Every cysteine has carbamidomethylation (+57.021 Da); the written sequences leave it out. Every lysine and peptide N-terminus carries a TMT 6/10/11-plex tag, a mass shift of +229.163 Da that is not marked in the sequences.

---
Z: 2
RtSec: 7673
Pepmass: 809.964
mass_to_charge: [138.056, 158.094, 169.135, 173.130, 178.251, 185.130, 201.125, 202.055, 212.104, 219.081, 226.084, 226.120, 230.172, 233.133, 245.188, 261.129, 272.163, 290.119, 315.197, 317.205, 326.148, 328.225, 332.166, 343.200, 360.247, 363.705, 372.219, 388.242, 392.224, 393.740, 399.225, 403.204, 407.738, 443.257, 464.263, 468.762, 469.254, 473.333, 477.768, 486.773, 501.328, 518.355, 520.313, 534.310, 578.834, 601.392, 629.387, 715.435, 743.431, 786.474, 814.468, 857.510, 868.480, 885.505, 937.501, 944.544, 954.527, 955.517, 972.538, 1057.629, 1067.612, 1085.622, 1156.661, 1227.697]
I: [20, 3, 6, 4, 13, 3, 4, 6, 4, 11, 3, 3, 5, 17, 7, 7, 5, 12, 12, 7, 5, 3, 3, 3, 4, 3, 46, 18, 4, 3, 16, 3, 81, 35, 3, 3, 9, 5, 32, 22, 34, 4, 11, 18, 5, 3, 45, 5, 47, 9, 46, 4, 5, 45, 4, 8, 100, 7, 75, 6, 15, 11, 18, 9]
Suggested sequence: SALQNAASIAAM[Oxidation]LL (confident)
Modified residues: oxidation on M12 | Molecular formula: C67[13C]4H124N17[15N]O22S | Calculated mass: 1617.8963 Da | Explained intensity: 63% | Observed mass: 1617.913 Da | Peptide ends: one end was not made by the enzyme
Explained peaks: 954.527 (b8-H2O); 972.538 (b8); 743.431 (b5); 814.468 (b6); 629.387 (b4); 885.505 (b7); 501.328 (b3); 388.242 (b2); 1156.661 (b10); 233.133 (M[Oxidation]L-CO internal); 1067.612 (b9-H2O); 290.119 (AAM[Oxidation] internal); 219.081 (AM[Oxidation] internal); 1085.622 (b9); 1227.697 (b11); 786.474 (a6); 944.544 (a8); 317.205 (b1); 955.517 (b8-NH3); 261.129 (M[Oxidation]L internal); 245.188 (y2); 1057.629 (a9); 473.333 (a3); 715.435 (a5); 272.163 (ASI internal); 230.172 (tag ion); 868.480 (b7-NH3); 392.224 (y3); 201.125 (SI internal); 173.130 (SI-CO internal); 857.510 (a7); 360.247 (a2); 332.166 (AM[Oxidation]L internal); 601.392 (a4); 185.130 (AL internal); 403.204 (IAAM[Oxidation] internal); 328.225 (y3-CH4SO); 343.200 (AASI internal)

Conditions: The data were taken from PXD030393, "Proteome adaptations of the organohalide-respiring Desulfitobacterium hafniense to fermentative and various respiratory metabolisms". This one is from Desulfitobacterium hafniense DCB-2. Sample details: strain: DCB-2; material: cells; extract: OFF-Gel peptide fraction; fraction: 07. The digesting enzyme was trypsin. Instrument = Orbitrap Fusion Lumos; fragmentation = HCD.